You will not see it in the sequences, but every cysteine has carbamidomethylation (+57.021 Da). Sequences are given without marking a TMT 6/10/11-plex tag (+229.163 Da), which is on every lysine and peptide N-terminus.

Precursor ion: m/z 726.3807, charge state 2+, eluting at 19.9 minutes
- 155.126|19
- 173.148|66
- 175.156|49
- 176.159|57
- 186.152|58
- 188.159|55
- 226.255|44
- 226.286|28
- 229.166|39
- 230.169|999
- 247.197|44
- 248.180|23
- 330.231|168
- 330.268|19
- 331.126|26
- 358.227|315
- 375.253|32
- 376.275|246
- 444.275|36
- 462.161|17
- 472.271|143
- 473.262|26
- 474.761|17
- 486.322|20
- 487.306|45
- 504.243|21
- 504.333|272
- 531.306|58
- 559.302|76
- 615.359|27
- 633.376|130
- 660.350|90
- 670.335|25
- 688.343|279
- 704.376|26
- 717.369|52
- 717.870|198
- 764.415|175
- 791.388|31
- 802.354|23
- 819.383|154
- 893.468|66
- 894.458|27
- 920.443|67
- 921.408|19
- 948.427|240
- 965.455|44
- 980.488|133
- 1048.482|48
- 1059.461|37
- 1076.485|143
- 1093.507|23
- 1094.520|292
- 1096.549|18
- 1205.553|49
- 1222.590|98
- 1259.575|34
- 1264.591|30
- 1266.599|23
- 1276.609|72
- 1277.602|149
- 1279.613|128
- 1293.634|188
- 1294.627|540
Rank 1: QNSEMEQK
Confidence: 99%
Formula: C54[13C]8H104N14[15N]2O21S; Precursor mass error: -1.6 ppm; Bonds covered: 7 of 7; From protein: Golgin subfamily A member 4 (GOLGA4, Q13439); Protein positions: 873-880; Protein's organism: Homo sapiens; Order not shown by the fragments: none
Fragment assignments:
  230.17 whole tag
  330.23 a1
  331.13 int NSE
  358.23 b1
  376.28 y1
  444.28 a2
  462.16 int NSEM
  472.27 b2
  486.32 y2-H2O
  487.31 y2-NH3
  504.33 y2
  531.31 a3
  559.30 b3
  615.36 y3-H2O
  633.38 y3
  660.35 a4
  670.34 b4-H2O
  688.34 b4
  717.37 precursor-H2O²⁺
  717.87 precursor-NH3²⁺
  764.42 y4
  791.39 a5
  802.35 b5-NH3
  819.38 b5
  948.43 b6
  980.49 y6
  1059.46 b7-NH3
  1076.49 b7

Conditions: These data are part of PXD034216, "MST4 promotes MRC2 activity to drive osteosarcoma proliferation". Origin (species): Homo sapiens. Conditions of this sample: strain: SaOS-2; material: osteosarcoma cells; tmt mix: MST4 overexpression and empty vector control, three replicates each. For digestion, trypsin was used. Instrument and fragmentation method: Orbitrap Fusion, HCD.